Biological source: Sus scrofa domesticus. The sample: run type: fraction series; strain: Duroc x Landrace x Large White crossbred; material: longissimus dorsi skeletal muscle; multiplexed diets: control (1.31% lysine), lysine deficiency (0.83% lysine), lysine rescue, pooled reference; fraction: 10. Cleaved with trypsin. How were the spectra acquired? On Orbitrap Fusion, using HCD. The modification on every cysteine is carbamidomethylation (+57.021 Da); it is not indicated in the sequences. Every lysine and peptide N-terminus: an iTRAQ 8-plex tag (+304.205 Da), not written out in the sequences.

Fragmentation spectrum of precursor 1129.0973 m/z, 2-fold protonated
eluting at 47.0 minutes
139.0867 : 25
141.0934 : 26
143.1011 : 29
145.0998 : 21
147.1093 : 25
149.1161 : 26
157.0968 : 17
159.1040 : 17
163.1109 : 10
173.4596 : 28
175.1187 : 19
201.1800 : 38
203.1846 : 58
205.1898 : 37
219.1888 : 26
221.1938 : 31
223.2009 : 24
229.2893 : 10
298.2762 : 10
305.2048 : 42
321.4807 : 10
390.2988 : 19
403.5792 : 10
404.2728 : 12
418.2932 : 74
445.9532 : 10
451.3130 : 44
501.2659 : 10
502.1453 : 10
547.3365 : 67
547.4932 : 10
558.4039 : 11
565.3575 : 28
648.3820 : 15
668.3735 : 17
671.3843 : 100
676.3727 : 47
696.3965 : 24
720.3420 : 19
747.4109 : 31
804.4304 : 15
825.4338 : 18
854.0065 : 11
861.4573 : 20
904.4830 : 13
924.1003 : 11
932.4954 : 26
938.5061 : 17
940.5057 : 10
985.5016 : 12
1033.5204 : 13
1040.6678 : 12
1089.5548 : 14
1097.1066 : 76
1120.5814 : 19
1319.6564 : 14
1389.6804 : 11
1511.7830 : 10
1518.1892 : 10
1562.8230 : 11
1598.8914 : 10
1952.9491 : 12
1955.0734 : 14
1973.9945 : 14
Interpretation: LEEAGGATSAQIEMNK (prob. 99%)
Molecular formula: C81[13C]14H161N25[15N]2O33S
Explained intensity: 33%
Bond coverage: 14 of 15
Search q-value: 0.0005
Residues whose order the peaks leave open: A10-Q11
Annotated peaks: 451.31 is y1 | 565.36 is y2 | 696.40 is y3 | 825.43 is y4 | 938.51 is y5 | 418.29 is b1 | 547.34 is b2 | 676.37 is b3 | 747.41 is b4 | 804.43 is b5 | 861.46 is b6 | 932.50 is b7 | 1033.52 is b8 | 1120.58 is b9 | 1319.66 is b11 | 390.30 is a1 | 648.38 is a3